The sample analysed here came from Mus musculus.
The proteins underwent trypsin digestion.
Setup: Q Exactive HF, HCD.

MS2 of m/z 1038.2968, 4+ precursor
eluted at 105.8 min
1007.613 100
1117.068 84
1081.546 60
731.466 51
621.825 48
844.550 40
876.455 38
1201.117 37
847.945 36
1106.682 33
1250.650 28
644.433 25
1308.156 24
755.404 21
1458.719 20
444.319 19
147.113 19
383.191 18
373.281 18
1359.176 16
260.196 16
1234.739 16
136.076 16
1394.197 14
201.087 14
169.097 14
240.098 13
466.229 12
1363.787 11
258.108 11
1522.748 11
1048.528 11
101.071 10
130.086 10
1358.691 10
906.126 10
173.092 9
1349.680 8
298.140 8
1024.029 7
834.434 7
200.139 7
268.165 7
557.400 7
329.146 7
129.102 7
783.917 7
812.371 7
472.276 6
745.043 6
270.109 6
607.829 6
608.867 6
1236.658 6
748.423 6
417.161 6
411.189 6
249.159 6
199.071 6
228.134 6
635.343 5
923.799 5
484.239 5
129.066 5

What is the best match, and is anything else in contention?
#1 [Acetyl]-MDRLLRLGGGMPGLGQGPPTDAPAVDTAEQVYISSLALLK, probability 0.99

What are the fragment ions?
{"101.071": "imm. Q", "129.102": "y1-H2O", "130.086": "y1-NH3", "136.076": "imm. Y", "147.113": "y1", "169.097": "int(AP)", "173.092": "int(TA)", "200.139": "int(QV-CO)", "201.087": "int(AE)", "228.134": "int(QV)", "240.098": "int(EQ-H2O)", "258.108": "int(EQ)", "260.196": "y2", "268.165": "int(PGL)", "329.146": "int(AEQ)", "373.281": "y3", "383.191": "int(PAVD)", "411.189": "int(PPTD)", "417.161": "int(DTAE)", "444.319": "y4", "484.239": "int(PAVDT)", "557.400": "y5", "608.867": "y11-H2O++", "621.825": "b11++", "644.433": "y6", "731.466": "y7", "745.043": "b22+++", "755.404": "b14++", "783.917": "b15++", "844.550": "y8", "847.945": "b16++", "876.455": "b17++", "906.126": "b27+++", "1007.613": "y9", "1024.029": "b20++", "1048.528": "b31+++", "1081.546": "b21++", "1106.682": "y10", "1117.068": "b22++", "1201.117": "b24++", "1234.739": "y11", "1250.650": "b25++", "1308.156": "b26++", "1349.680": "b27-H2O++", "1358.691": "b27++", "1363.787": "y12", "1394.197": "b28++", "1458.719": "b29++", "1522.748": "b30++"}